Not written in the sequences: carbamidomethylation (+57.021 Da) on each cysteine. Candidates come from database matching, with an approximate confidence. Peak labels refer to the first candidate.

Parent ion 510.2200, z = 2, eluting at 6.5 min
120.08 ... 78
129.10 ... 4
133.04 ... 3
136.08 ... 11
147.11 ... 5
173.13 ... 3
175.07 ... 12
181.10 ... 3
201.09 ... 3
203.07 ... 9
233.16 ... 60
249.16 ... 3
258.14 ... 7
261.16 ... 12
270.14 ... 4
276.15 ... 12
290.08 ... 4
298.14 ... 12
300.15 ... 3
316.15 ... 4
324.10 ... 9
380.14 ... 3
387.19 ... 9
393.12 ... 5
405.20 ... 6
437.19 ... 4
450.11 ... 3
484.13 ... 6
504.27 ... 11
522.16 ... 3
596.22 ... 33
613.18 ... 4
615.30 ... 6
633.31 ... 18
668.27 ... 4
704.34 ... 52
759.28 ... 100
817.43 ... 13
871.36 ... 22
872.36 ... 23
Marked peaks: y1 +K at 147.11, y2 +E at 276.15, y4 +CC at 596.22, y5 +Y at 759.28, y5²⁺ at 380.14, y6 +L at 872.36, b2 +FL at 261.16, y1-H2O at 129.10, y2-H2O at 258.14, a2 at 233.16, internal CE at 290.08, internal YC at 324.10, internal LYC at 437.19, internal CCE at 450.11, internal YCC at 484.13, internal YCCE at 613.18, imm F at 120.08, imm C(cam) at 133.04, imm Y at 136.08
Proposed peptide: FLYCCEK
ID confidence: 95%
Chemical formula: C45H66N10O13S2
Calculated monoisotopic mass: 1018.4252 Da
Precursor mass error: +0.2 ppm
Bonds covered: 5 of 6
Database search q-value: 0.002
Precursor neutral mass: 1018.425 Da

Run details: Cell lysate digested and fractionated offline (about 48 fractions); fractions analysed by LC-MS/MS on an Orbitrap Fusion Lumos, processed with MaxQuant. Peptides were generated by digestion with trypsin. Instrument of acquisition: Orbitrap Fusion Lumos.